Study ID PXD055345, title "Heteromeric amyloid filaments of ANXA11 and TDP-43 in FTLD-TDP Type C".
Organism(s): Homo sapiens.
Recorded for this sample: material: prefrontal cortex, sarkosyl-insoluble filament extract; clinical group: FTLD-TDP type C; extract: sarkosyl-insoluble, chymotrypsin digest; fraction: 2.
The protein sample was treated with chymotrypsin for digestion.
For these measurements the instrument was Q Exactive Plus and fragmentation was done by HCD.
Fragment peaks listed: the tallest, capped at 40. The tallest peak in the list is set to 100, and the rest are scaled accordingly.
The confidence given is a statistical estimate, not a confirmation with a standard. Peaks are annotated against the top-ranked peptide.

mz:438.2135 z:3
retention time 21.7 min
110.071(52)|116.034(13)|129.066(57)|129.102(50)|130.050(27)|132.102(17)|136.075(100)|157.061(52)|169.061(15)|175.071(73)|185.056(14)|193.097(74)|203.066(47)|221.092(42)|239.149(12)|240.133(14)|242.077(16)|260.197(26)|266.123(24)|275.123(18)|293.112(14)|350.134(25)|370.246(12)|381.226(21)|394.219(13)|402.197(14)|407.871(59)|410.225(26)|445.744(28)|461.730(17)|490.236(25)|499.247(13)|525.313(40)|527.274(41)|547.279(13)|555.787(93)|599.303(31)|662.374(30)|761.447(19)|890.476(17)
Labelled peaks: 132.102 -> y1; 260.197 -> y2; 525.313 -> y4; 662.374 -> y5; 761.447 -> y6; 381.226 -> y6^2; 890.476 -> y7; 445.744 -> y7^2; 527.274 -> y8^2; 555.787 -> y9^2; 599.303 -> y10^2; 203.066 -> b2; 370.246 -> y3-H2O; 547.279 -> y9-NH3^2; 185.056 -> b2-H2O; 242.077 -> b3-H2O; 175.071 -> a2; 193.097 -> int. GY-CO; 221.092 -> int. GY; 266.123 -> int. HQ; 275.123 -> int. HH; 293.112 -> int. YE; 350.134 -> int. GYE; 394.219 -> int. HQK; 110.071 -> imm H; 136.075 -> imm Y
Rank 1: DSGYEVHHQKL (0.99)
Chemical formula: C57H85N17O19; Intensity explained: 69%; Bonds covered: 9 of 10; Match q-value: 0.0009; Source protein: Amyloid-beta precursor protein (APP, P05067); Position in protein: 678-688; Neutral mass: 1311.619 Da; Residues the ladder does not order: H8-Q9